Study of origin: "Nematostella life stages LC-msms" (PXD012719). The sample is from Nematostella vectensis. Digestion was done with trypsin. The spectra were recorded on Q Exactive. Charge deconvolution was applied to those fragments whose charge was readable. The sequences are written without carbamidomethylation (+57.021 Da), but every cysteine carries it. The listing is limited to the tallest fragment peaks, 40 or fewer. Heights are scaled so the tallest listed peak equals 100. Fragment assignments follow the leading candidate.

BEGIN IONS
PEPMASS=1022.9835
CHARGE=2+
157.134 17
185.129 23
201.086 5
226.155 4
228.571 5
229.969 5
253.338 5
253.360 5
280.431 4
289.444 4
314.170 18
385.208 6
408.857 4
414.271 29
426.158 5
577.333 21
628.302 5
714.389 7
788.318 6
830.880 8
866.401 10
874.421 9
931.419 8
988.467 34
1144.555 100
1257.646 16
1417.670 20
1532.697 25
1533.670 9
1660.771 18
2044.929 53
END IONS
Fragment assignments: 414.27: y4, 577.33: y5, 714.39: y6, 874.42: y7, 988.47: y8, 1144.56: y10, 1257.65: y11, 1417.67: y12, 1532.70: y13, 830.88: y15++, 866.40: y16++, 185.13: b2, 314.17: b3, 385.21: b4, 788.32: b8, 157.13: a2, 201.09: int. AE
Proposed peptide: LAEAGADCIGVNCHYGPIK, probability 0.99
Intensity explained: 73% | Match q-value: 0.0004 | Precursor neutral mass: 2043.952 Da | Order taken from the database: L1-A2, G5-A6, G10-V11, G16-K19